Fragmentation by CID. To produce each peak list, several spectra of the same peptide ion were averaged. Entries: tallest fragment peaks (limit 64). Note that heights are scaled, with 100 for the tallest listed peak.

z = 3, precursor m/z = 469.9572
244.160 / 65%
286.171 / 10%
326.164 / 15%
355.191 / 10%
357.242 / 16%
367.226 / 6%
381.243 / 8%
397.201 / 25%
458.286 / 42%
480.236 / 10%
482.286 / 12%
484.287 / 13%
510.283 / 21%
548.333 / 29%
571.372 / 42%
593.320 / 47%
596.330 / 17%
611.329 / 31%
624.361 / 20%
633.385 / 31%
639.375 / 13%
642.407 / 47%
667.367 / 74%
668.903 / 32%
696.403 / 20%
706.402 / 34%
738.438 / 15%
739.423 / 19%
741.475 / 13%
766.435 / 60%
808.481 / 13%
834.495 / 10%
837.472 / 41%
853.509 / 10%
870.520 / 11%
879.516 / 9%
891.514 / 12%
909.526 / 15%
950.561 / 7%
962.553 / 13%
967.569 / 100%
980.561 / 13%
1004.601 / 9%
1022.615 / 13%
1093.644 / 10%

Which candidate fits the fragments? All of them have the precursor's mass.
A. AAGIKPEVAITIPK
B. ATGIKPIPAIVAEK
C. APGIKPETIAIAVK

A
b and y ions matched to peaks: 16 for A, 1 for B and 1 for C.

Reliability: confident, 99%
Peak assignments: 244.160: y2+; 357.242: y3+; 458.286: y4+; 571.372: y5+; 642.407: y6+; 741.475: y7+; 870.520: y8+; 967.569: y9+; 484.287: y9++; 548.333: y10++; 633.385: y12++; 668.903: y13++; 667.367: b7+; 766.435: b8+; 837.472: b9+; 950.561: b10+; 639.375: a7+; 738.438: a8+; 286.171: internal AIT; 326.164: internal PEV; 355.191: internal KPE; 397.201: internal PEVA; 510.283: internal PEVAI; 611.329: internal PEVAIT